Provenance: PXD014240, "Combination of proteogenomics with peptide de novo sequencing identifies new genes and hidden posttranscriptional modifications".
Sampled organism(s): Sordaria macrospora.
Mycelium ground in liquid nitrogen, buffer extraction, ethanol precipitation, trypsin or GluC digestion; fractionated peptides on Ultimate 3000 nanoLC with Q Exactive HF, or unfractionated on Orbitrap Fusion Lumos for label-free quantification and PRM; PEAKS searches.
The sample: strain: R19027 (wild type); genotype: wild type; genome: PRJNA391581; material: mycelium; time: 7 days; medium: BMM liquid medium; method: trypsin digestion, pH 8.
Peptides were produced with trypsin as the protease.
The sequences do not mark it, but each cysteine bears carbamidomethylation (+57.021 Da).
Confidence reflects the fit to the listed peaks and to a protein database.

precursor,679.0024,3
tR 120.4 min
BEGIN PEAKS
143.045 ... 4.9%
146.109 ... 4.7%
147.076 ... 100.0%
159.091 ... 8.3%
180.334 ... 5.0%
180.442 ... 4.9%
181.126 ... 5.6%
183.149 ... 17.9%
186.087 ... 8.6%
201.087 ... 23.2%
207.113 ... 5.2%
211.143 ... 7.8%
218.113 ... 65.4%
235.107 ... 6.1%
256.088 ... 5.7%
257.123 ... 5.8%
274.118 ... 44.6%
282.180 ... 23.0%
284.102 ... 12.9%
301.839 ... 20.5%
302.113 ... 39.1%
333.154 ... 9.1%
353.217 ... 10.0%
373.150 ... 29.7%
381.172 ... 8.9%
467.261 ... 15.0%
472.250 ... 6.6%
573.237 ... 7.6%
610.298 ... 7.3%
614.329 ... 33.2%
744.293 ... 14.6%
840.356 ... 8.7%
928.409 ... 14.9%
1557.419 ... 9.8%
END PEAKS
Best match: DWAAENGLAPLAANFIYAQ
Probability correct: 0.90
Modifications: none
Calculated mass: 2033.9847 Da
Precursor mass error: +0.3 ppm
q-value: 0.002
Protein's organism: Sordaria macrospora
Peptide ends: one end was not made by the enzyme
Ion assignments:
m/z 147.076: y1 +Q
m/z 218.113: y2 +A
m/z 381.172: y3 +Y
m/z 302.113: b2 +DW
m/z 373.150: b3 +A
m/z 744.293: b7
m/z 928.409: b9 +LA
m/z 201.087: y2-NH3
m/z 284.102: b2-H2O
m/z 840.356: b8-NH3
m/z 274.118: a2
m/z 183.149: internal PL-CO
m/z 186.087: internal AN
m/z 207.113: internal YA-CO
m/z 211.143: internal PL
m/z 235.107: internal YA
m/z 257.123: internal AAN
m/z 282.180: internal LAP
m/z 333.154: internal ANF
m/z 353.217: internal APLA
m/z 467.261: internal PLAAN
m/z 614.329: internal PLAANF
m/z 159.091: immonium W